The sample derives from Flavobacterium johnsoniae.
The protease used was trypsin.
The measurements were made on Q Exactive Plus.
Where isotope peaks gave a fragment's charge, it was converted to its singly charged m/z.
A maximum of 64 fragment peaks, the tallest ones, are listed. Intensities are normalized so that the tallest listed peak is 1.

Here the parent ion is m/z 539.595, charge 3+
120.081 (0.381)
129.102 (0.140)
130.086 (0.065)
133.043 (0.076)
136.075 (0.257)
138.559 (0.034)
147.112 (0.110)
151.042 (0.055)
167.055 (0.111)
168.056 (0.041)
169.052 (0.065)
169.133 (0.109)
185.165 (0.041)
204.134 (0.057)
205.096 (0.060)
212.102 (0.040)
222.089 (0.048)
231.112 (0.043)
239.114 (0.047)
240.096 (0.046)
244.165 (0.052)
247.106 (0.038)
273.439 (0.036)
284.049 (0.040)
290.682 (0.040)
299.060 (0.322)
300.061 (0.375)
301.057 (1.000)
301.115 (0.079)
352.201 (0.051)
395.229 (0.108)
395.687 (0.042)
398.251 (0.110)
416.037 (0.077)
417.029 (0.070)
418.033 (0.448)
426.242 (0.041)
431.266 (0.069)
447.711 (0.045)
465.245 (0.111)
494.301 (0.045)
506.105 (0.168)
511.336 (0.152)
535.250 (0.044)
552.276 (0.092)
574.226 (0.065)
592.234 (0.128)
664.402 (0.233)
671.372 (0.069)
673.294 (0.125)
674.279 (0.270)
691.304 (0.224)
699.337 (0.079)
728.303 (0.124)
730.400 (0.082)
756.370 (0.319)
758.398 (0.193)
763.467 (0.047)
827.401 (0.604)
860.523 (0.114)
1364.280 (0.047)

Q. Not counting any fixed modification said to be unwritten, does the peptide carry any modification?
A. None.

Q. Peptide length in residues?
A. Residues: 15.

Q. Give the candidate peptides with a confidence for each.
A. QYGENVVAGFSNFGK
Chance of being right: 99%

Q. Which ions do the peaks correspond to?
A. 120.081 (immonium F), 129.102 (y1-H2O), 130.086 (y1-NH3), 136.075 (immonium Y), 147.112 (y1), 204.134 (y2), 301.115 (internal GEN), 465.245 (y4), 535.250 (y5-NH3), 552.276 (y5), 574.226 (b5-H2O), 592.234 (b5), 673.294 (b6-H2O), 674.279 (b6-NH3), 691.304 (b6), 699.337 (y6), 756.370 (y7), 827.401 (y8)

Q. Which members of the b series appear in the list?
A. b5 and b6.

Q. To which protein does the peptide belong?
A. Subtilase family protein (SAMN05444388_101751, A0A1M5H8U8), residues 420 to 434.